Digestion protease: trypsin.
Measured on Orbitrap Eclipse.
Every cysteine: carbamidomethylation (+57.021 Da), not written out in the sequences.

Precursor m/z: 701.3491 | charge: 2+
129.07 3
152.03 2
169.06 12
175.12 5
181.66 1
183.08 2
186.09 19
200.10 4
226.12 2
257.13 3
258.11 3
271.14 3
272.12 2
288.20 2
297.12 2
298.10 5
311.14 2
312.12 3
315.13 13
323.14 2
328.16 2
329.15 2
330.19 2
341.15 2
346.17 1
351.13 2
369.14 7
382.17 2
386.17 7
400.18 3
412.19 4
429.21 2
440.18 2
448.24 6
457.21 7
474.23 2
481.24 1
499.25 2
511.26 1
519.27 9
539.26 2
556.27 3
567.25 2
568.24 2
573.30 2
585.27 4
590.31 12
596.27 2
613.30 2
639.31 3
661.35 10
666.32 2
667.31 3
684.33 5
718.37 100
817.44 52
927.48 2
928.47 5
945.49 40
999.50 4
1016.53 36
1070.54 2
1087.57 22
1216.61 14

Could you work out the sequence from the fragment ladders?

The precursor sits at m/z 701.3491 with charge 2+, so the neutral mass is 1400.684 Da.

y series read C-terminus first; origin at water plus a proton (19.018):
y1 175.12: +156.10 = R
y2 288.20: +113.08 = L/I
y3 448.24: +160.04 = C(+57.02)
y4 519.27: +71.03 = A
y5 590.31: +71.04 = A
y6 661.35: +71.04 = A
y7 718.37: +57.02 = G
y8 817.44: +99.07 = V
y9 945.49: +128.05 = Q
y10 1016.53: +71.04 = A
y11 1087.57: +71.04 = A
y12 1216.61: +129.04 = E
From: last y ion; to: whole peptide (MH+); difference: 185.08 = a gap that may be A + N, or G + Q (this step gives no order)

b series, reading in from the N-terminus, initial value a proton (1.007):
b2 186.09: +185.08 = a gap that may be A + N, or G + Q (this step gives no order)
b3 315.13: +129.04 = E
b4 386.17: +71.04 = A
b5 457.21: +71.04 = A
b6 585.27: +128.06 = Q
b7 684.33: +99.06 = V

What the steps support is {185.08}EAAQVGAAACLR; they leave the rest open. Leu and Ile weigh the same, so both are written L.

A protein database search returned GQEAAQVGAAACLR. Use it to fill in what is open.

The gap of 185.08 is GQ, calculated 185.080.
The peptide's calculated mass is 1400.683 Da.

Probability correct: 0.99
Ion assignments: y7 718.37 | y8 817.44 | y9 945.49 | y10 1016.53 | y11 1087.57 | b2 186.09 | y12 1216.61 | b3 315.13 | b2-NH3 169.06 | y5 590.31 | y6 661.35 | y4 519.27 | b4 386.17 | b5 457.21 | b4-NH3 369.14 | y3 448.24 | b3-NH3 298.10 | y9-NH3 928.47 | y1 175.12 | b7 684.33 | b6 585.27 | y10-NH3 999.50 | AQ internal 200.10 | GA internal 129.07 | b7-NH3 667.31 | AAQ internal 271.14 | QEAA internal 400.18 | QE internal 258.11 | QEA internal 329.15 | y2 288.20 | b5-NH3 440.18 | b6-NH3 568.24 | y11-NH3 1070.54 | QEA-H2O internal 311.14 | EAA internal 272.12 | a5 429.21 | b7-H2O 666.32 | b6-H2O 567.25 | b3-H2O 297.12